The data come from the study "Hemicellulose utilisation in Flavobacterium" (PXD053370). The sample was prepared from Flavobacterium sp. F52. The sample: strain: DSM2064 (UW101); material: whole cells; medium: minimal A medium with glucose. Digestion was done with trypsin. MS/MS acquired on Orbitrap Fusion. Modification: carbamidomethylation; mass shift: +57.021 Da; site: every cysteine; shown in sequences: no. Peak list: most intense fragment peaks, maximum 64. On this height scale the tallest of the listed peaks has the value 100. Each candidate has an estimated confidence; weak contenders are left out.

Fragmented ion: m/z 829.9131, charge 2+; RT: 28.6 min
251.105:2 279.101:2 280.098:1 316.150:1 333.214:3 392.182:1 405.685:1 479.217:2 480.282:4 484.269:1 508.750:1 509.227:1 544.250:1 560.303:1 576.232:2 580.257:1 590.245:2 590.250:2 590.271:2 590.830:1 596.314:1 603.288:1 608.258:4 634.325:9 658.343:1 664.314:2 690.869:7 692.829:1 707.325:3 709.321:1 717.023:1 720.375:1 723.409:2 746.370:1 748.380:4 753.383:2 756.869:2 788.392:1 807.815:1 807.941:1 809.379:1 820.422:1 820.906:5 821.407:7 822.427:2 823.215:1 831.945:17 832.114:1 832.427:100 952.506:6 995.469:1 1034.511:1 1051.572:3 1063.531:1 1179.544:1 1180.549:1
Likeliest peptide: YDISEVTQKDFVSK
Chance of being right: 99%
Modified residues: none
Calculated mass: 1657.8199 Da
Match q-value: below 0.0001
Precursor neutral mass: 1657.812 Da
Matched peaks:
- 333.214: y3
- 480.282: y4
- 723.409: y6
- 952.506: y8
- 1051.572: y9
- 634.325: y11++
- 690.869: y12++
- 748.380: y13++
- 279.101: b2
- 392.182: b3
- 479.217: b4
- 608.258: b5
- 707.325: b6
- 1179.544: b10
- 590.271: b10++
- 756.869: b13++
- 590.245: b5-H2O
- 251.105: a2
- 580.257: a5
- 820.906: prec-H2O++
- 821.407: prec-NH3++
- 316.150: int(DIS)
- 1180.549: b10 iso1